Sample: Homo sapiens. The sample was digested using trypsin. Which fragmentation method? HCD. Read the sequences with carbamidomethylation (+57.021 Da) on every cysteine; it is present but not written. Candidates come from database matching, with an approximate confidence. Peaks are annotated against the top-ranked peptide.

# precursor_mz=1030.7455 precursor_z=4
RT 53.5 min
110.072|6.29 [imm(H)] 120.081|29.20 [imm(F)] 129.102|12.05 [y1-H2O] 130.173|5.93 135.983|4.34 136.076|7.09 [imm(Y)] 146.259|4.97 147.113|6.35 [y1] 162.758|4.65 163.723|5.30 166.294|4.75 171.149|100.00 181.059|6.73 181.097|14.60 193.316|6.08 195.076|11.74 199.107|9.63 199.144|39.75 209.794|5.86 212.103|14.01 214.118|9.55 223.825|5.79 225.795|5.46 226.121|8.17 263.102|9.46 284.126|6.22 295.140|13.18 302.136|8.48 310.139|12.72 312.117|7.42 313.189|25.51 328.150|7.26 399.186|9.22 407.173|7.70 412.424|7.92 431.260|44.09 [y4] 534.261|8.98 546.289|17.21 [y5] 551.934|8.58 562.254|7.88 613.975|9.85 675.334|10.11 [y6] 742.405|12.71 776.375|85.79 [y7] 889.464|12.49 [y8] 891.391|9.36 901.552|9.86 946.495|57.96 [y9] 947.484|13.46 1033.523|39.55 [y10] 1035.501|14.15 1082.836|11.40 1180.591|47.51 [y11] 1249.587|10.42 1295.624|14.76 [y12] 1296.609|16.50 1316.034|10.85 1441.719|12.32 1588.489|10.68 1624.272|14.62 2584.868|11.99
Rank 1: [Acetyl]-FSISATYDLGATLLKMGIQHAYSENADFSGLTEDNGLK (confidence 90%)
Modifications: acetylation on the N-terminus
Formula: C182H279N45O62S
Precursor mass error: -6.2 ppm
Cleavages seen: 10 of 37